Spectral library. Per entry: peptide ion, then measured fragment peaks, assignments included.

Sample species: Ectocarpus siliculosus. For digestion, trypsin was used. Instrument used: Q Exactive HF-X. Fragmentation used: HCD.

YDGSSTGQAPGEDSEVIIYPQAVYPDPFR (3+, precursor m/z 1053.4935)
226.119 -> 11 [internal-PQ]
297.155 -> 12 [internal-QAP]
302.274 -> 3
396.223 -> 7 [internal-PQAV]
399.150 -> 6 [internal-PGED]
419.240 -> 43 [y3]
460.219 -> 3 [internal-YPQA]
468.172 -> 2
531.294 -> 3
559.287 -> 6 [internal-PQAVY]
595.303 -> 15 [y10^2]
597.212 -> 8
613.314 -> 3 [y5-H2O]
615.221 -> 11 [internal-PGEDSE]
631.320 -> 18 [y5]
632.331 -> 5
668.251 -> 3 [b7]
676.847 -> 6
686.275 -> 5
714.292 -> 13
732.275 -> 5
741.282 -> 5
771.351 -> 3
778.285 -> 3
785.329 -> 4
790.819 -> 6
794.382 -> 23 [y6]
796.301 -> 7
809.366 -> 2
827.376 -> 10
831.314 -> 4
847.364 -> 2
849.334 -> 7 [b9-H2O]
867.345 -> 20 [b9]
893.451 -> 13 [y7]
898.417 -> 4
934.446 -> 3
940.460 -> 9
964.487 -> 13 [y8]
966.479 -> 3
975.564 -> 4
1011.486 -> 2
1035.522 -> 4
1036.540 -> 3
1075.512 -> 3 [y9-NH3]
1092.540 -> 6 [y9]
1093.558 -> 5
1103.521 -> 4
1150.459 -> 3 [b12]
1166.557 -> 2
1189.600 -> 100 [y10]
1265.487 -> 4 [b13]
1279.606 -> 2
1352.665 -> 37 [y11]
1463.545 -> 3 [b15-H2O]
1465.753 -> 17 [y12]
1481.564 -> 19 [b15]
1562.628 -> 4 [b16-H2O]
1578.831 -> 7 [y13]
1579.856 -> 5
1580.621 -> 17 [b16]
1693.718 -> 7 [b17]
1806.831 -> 3
1970.853 -> 3
Posterior probability: 99%